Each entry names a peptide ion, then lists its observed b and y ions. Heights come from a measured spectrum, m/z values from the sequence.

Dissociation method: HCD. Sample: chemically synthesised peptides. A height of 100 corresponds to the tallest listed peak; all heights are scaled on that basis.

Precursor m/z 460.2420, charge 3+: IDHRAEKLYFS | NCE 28
<pre>
(106.050 100) [y1]
(229.118 16) [b2]
(253.118 24) [y2]
(329.184 3) [y5^2]
(425.730 16) [b7^2]
(482.272 16) [b8^2]
(563.804 21) [b9^2]
(575.804 79) [y9^2]
(633.317 92) [y10^2]
(637.338 16) [b10^2]
(850.453 8) [b7]
</pre>

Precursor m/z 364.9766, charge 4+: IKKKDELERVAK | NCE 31
<pre>
(147.113 34) [y1]
(159.113 5) [y3^2]
(218.150 15) [y2]
(237.163 95) [y4^2]
(301.685 25) [y5^2]
(358.227 11) [y6^2]
(363.208 14) [y9^3]
(405.907 13) [y10^3]
(422.748 6) [y7^2]
(448.605 35) [y11^3]
(473.319 97) [y4]
(480.261 14) [y8^2]
(492.790 11) [b8^2]
(544.309 30) [y9^2]
(602.362 100) [y5]
(608.356 31) [y10^2]
(715.446 13) [y6]
(844.489 6) [y7]
(959.516 17) [y8]
</pre>

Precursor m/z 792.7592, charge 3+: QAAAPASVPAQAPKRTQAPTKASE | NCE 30
<pre>
(148.060 2) [y1]
(200.103 32) [b2]
(271.140 51) [b3]
(342.177 15) [b4]
(439.230 1) [b5]
(632.325 5) [y6]
(657.362 2) [y12^2]
(703.362 2) [y7]
(792.429 10) [y15^2]
(793.420 4) [b9]
(840.955 40) [y16^2]
(890.489 4) [y17^2]
(934.005 10) [y18^2]
(969.524 4) [y19^2]
(1018.050 100) [y20^2]
(1053.569 13) [y21^2]
(1089.087 22) [y22^2]
(1313.717 3) [y12]
(1384.754 2) [y13]
(1680.903 5) [y16]
</pre>

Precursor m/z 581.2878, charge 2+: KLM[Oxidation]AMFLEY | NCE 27
<pre>
(182.081 100) [y1]
(296.153 1) [b5^2]
(311.124 12) [y2]
(369.688 3) [b6^2]
(389.222 4) [b3]
(424.208 3) [y3]
(426.230 4) [b7^2]
(460.259 3) [b4]
(490.751 1) [b8^2]
(571.276 2) [y4]
(591.299 21) [b5]
(738.368 73) [b6]
(851.452 80) [b7]
(980.494 81) [b8]
</pre>

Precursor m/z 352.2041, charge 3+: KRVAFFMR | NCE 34
<pre>
(175.119 86) [y1]
(192.640 2) [b3^2]
(227.118 5) [y3^2]
(228.158 3) [b4^2]
(285.203 6) [b2]
(300.652 1) [y4^2]
(301.692 2) [b5^2]
(306.159 81) [y2]
(453.228 100) [y3]
(455.309 9) [b4]
(463.755 14) [y7^2]
(600.296 22) [y4]
(602.377 4) [b5]
(671.333 5) [y5]
(770.402 2) [y6]
</pre>

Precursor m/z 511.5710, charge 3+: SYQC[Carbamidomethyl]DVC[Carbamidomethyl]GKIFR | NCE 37
<pre>
(175.119 28) [y1]
(251.103 10) [b2]
(310.698 2) [y5^2]
(322.187 27) [y2]
(379.161 2) [b3]
(390.713 39) [y6^2]
(435.271 37) [y3]
(440.247 15) [y7^2]
(497.761 17) [y8^2]
(563.366 13) [y4]
(577.776 17) [y9^2]
(620.388 71) [y5]
(780.419 100) [y6]
(879.487 29) [y7]
(994.514 32) [y8]
(1154.545 8) [y9]
</pre>

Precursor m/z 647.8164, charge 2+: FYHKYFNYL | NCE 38
<pre>
(132.102 24) [y1]
(295.165 37) [y2]
(311.139 20) [b2]
(370.182 2) [b5^2]
(409.208 1) [y3]
(443.716 4) [b6^2]
(448.198 100) [b3]
(492.751 3) [y7^2]
(500.737 2) [b7^2]
(574.282 7) [y8^2]
(576.293 42) [b4]
(739.356 38) [b5]
(847.435 6) [y6]
(886.425 25) [b6]
(984.494 6) [y7]
(1000.468 7) [b7]
</pre>

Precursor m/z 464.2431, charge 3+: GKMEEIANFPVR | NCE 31
<pre>
(175.119 22) [y1]
(186.124 21) [b2]
(259.658 4) [y4^2]
(274.187 15) [y2]
(317.164 3) [b3]
(352.198 2) [y6^2]
(371.240 100) [y3]
(446.207 5) [b4]
(518.309 32) [y4]
(575.249 30) [b5]
(632.352 53) [y5]
(688.333 19) [b6]
(703.389 19) [y6]
(759.371 9) [b7]
(816.473 2) [y7]
(873.413 9) [b8]
</pre>

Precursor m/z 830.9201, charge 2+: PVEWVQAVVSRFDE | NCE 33
<pre>
(197.128 52) [b2]
(326.171 100) [b3]
(512.250 38) [b4]
(611.319 20) [b5]
(653.289 27) [y5]
(739.377 12) [b6]
(752.357 23) [y6]
(851.426 29) [y7]
(922.463 66) [y8]
(1050.521 96) [y9]
(1149.590 53) [y10]
(1335.669 39) [y11]
(1464.712 41) [y12]
(1563.780 9) [y13]
</pre>

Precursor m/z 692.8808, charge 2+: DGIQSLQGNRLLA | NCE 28
<pre>
(203.139 38) [y2]
(286.140 93) [b3]
(414.198 39) [b4]
(472.324 11) [y4]
(501.230 27) [b5]
(535.273 62) [b10^2]
(550.315 16) [y10^2]
(591.815 36) [b11^2]
(614.314 21) [b6]
(643.389 91) [y6]
(648.357 14) [b12^2]
(742.373 12) [b7]
(771.447 100) [y7]
(884.531 48) [y8]
(971.563 89) [y9]
(1069.538 23) [b10]
(1099.622 43) [y10]
(1182.623 30) [b11]
</pre>

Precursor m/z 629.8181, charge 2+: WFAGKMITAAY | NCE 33
<pre>
(182.081 100) [y1]
(253.118 46) [y2]
(324.155 2) [y3]
(334.155 30) [b2]
(361.178 1) [b6^2]
(399.215 3) [y7^2]
(405.192 8) [b3]
(425.203 3) [y4]
(468.244 3) [b8^2]
(538.287 2) [y5]
(590.309 6) [b5]
(721.349 9) [b6]
(797.423 2) [y7]
(834.433 9) [b7]
(854.444 9) [y8]
(925.481 29) [y9]
(935.481 6) [b8]
(1006.518 10) [b9]
(1072.550 7) [y10]
(1077.555 6) [b10]
</pre>

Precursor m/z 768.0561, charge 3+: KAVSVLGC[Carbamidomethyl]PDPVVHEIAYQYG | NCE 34
<pre>
(200.139 5) [b2]
(239.103 100) [y2]
(299.208 14) [b3]
(328.211 2) [b7^2]
(367.161 5) [y3]
(386.240 7) [b4]
(408.226 2) [b8^2]
(485.308 24) [b5]
(562.792 3) [b11^2]
(598.392 27) [b6]
(655.414 12) [b7]
(730.390 26) [b14^2]
(794.911 62) [b15^2]
(815.444 28) [b8]
(851.453 31) [b16^2]
(886.972 56) [b17^2]
(968.503 12) [b18^2]
(1027.524 23) [b10]
(1032.533 9) [b19^2]
(1223.645 6) [b12]
(1322.714 9) [b13]
</pre>

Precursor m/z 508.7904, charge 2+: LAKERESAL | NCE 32
<pre>
(132.102 18) [y1]
(185.128 19) [b2]
(203.139 8) [y2]
(313.223 1) [b3]
(364.208 2) [b6^2]
(407.725 10) [b7^2]
(416.730 72) [y7^2]
(442.266 4) [b4]
(443.243 22) [b8^2]
(452.248 72) [y8^2]
(575.315 18) [y5]
(704.357 69) [y6]
(727.410 3) [b6]
(814.442 11) [b7]
(832.452 100) [y7]
(885.479 20) [b8]
(903.489 65) [y8]
</pre>